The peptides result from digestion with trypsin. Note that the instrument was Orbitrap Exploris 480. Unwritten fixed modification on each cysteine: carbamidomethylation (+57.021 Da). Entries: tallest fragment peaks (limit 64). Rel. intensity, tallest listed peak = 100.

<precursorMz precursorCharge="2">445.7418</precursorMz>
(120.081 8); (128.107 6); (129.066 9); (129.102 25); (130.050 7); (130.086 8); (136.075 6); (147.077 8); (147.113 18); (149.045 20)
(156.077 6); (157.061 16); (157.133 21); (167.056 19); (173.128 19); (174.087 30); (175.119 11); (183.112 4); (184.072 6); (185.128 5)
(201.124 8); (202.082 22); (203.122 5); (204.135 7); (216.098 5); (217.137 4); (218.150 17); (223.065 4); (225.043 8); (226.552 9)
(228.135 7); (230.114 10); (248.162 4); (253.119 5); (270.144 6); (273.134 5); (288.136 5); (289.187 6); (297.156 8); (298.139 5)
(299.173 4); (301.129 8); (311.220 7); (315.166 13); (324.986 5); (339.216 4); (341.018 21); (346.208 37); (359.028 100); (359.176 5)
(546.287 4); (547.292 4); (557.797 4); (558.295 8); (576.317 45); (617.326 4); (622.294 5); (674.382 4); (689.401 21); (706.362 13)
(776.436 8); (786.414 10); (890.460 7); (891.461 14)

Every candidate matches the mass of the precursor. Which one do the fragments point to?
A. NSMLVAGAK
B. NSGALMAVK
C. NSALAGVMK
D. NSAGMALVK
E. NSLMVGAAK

E; NSLMVGAAK. Looking at matched b and y ions, we get 6 for A, 4 for B, 4 for C, 4 for D and 9 for E.

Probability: 99%
Peak identities:
147.113 y(1)
218.150 y(2)
289.187 y(3)
346.208 y(4)
576.317 y(6)
689.401 y(7)
776.436 y(8)
202.082 b(2)
315.166 b(3)
129.102 y(1)-H2O
130.086 y(1)-NH3
201.124 y(2)-NH3
184.072 b(2)-H2O
297.156 b(3)-H2O
298.139 b(3)-NH3
174.087 a(2)
228.135 internal VGA
288.136 internal MVG
299.173 internal VGAA
359.176 internal MVGA